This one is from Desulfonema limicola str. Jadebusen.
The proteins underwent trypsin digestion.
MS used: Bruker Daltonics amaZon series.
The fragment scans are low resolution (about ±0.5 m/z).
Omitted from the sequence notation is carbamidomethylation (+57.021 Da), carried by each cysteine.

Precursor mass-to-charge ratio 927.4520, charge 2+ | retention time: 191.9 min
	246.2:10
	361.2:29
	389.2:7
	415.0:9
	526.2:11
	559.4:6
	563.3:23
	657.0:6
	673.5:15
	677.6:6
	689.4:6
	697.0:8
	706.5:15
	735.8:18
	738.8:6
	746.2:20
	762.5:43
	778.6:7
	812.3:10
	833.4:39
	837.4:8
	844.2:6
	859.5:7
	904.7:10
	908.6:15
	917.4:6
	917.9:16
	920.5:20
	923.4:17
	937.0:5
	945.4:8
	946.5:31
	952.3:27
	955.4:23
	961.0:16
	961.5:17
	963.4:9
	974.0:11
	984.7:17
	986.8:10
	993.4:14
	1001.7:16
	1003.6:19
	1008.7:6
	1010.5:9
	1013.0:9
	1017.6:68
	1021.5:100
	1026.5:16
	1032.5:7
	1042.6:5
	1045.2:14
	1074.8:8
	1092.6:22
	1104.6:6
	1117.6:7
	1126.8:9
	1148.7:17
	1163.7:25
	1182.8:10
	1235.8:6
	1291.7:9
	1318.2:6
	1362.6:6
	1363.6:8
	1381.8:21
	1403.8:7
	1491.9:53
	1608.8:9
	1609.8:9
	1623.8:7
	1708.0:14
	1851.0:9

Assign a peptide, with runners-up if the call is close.
* ACMPFVMALAAQAMDVK (prob. 99%)

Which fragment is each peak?
246.2 [y2 +VK]; 361.2 [y3 +D]; 563.3 [y5 +AM]; 762.5 [y7 +AQ]; 833.4 [y8 +A]; 946.5 [y9 +L]; 1017.6 [y10 +A]; 1148.7 [y11 +M]; 1491.9 [y14 +PFV]; 812.3 [y15^2 +M]; 706.5 [b6]; 837.4 [b7 +M]; 908.6 [b8 +A]; 1021.5 [b9 +L]; 1092.6 [b10 +A]; 1163.7 [b11 +A]; 1291.7 [b12 +Q]; 1362.6 [b13 +A]; 1608.8 [b15 +MD]; 1708.0 [b16 +V]; 673.5 [y6-18]; 1003.6 [b9-18]; 1074.8 [b10-18]; 1609.8 [b15+i]

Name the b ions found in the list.
b6, b7, b8, b9, b10, b11, b12, b13, b15 and b16.

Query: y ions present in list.
y2, y3, y5, y7, y8, y9, y10, y11, y14 and y15.

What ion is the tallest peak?
At m/z 1021.5 the ion is b9, which denotes the first 9 residues (ACMPFVMAL), charge 1+.

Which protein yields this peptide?
DsrE/F-like protein domain-containing protein (dnl_49470, A0A975BC69), residues 22 to 38.